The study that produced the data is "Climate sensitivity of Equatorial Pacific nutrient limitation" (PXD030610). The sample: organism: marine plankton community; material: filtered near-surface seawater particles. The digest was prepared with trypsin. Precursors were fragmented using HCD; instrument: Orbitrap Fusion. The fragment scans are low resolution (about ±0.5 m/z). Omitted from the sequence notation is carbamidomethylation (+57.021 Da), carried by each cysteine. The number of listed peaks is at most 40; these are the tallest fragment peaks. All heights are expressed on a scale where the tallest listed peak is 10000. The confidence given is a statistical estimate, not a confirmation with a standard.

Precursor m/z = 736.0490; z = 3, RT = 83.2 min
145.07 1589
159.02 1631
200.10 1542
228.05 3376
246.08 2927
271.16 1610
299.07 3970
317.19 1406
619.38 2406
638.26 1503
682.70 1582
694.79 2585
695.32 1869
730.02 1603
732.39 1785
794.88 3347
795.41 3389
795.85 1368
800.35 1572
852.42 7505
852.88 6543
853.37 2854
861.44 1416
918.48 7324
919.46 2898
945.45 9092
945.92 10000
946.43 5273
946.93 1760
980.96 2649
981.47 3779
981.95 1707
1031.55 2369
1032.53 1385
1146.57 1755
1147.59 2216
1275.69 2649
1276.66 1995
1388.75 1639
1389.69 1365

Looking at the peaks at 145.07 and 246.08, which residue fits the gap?
They sit 101.01 apart, and that matches threonine (T) (residue mass 101.05).

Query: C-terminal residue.
K, that is, lysine.

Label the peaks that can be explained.
619.38: y6
732.39: y7
861.44: y8
918.48: y9
1146.57: y11
1275.69: y12
638.26: y12^2
1388.75: y13
694.79: y13^2
795.41: y15^2
852.42: y16^2
945.92: y17^2
981.47: y18^2
145.07: b2
246.08: b3
317.19: b4
228.05: b3-H2O
299.07: b4-H2O
800.35: b8-H2O
1031.55: y10 or y19^2
730.02: prec-H2O^3
159.02: imm. W
919.46: y9 13C
1276.66: y12 13C
1389.69: y13 13C

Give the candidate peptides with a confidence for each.
SGTAWDSILEDIGELSLSGKK (confidence 99%)

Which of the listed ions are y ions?
y6, y7, y8, y9, y11, y12, y13, y15, y16, y17 and y18.

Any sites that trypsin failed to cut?
Missed sites: 1, after K20.

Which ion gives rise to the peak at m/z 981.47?
The peak at m/z 981.47 is assigned to y18^2, which represents the last 18 residues (AWDSILEDIGELSLSGKK), charge 2+.

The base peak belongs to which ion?
Peak at m/z 945.92, assigned y17^2: the last 17 residues (WDSILEDIGELSLSGKK), charge 2+.